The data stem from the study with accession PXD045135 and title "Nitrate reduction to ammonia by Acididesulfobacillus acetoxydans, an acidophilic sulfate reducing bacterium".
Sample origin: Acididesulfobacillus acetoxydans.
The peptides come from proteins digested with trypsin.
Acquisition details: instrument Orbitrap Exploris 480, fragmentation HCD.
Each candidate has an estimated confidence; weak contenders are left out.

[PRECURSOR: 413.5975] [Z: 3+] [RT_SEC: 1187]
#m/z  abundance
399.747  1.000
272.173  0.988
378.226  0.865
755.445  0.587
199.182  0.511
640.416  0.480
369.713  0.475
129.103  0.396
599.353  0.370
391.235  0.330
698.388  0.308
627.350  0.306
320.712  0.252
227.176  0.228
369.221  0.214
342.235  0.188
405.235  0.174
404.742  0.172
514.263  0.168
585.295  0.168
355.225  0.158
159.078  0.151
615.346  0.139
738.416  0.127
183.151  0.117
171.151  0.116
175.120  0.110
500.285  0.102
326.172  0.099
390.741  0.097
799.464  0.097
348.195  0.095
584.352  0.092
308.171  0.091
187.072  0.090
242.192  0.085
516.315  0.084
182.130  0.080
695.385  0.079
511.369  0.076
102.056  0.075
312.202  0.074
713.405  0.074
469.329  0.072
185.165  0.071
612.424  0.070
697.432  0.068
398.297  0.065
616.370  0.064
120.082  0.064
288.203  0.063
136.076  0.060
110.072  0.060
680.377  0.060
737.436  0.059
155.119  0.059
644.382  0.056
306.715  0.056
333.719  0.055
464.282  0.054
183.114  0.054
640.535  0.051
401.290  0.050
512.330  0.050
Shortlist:
1. VVIKALPLEEK | 0.70
Assigned peaks: 129.103: y1-H2O+ | 391.235: y7-H2O++ | 615.346: y5+ | 171.151: a2+ | 500.285: y4-H2O+ | 799.464: y7+ | 308.171: y5++ | 511.369: b5+ | 102.056: imm. E | 464.282: y8++